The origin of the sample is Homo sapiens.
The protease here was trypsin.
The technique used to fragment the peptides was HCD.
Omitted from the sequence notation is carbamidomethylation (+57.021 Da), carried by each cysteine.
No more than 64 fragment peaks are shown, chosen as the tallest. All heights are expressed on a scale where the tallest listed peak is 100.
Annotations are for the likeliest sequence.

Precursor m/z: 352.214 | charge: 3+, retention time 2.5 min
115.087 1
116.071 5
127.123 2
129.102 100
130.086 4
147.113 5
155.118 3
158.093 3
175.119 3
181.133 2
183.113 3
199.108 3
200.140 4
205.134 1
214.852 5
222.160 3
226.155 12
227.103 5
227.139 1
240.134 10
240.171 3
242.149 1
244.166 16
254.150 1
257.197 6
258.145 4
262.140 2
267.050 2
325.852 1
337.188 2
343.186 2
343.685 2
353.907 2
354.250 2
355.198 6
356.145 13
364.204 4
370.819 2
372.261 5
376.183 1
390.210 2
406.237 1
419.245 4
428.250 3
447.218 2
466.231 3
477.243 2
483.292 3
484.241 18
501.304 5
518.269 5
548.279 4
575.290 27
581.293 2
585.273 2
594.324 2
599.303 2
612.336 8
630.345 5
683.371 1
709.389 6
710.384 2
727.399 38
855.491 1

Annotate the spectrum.
y(1) +K 147.113
y(2) +P 244.166
y(3) +K 372.261
y(4) +E 501.304
y(5) +E 630.345
y(6) +P 727.399
y(6)++ 364.204
y(7) +K 855.491
y(7)++ 428.250
b(2) +AK 200.140
b(6) 683.371
b(7)++ +K 406.237
y(1)-H2O 129.102
y(1)-NH3 130.086
y(2)-H2O 226.155
y(2)-NH3 227.139
y(3)-H2O 354.250
y(4)-H2O 483.292
y(4)-H2O++ 242.149
y(5)-H2O 612.336
y(6)-H2O 709.389
y(6)-H2O++ 355.198
y(7)-H2O++ 419.245
b(2)-NH3 183.113
internal PEE 356.145
internal KPEE 484.241
internal PEEKP 581.293

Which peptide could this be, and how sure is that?
* AKKPEEKPK | 0.99

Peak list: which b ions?
b2, b6 and b7.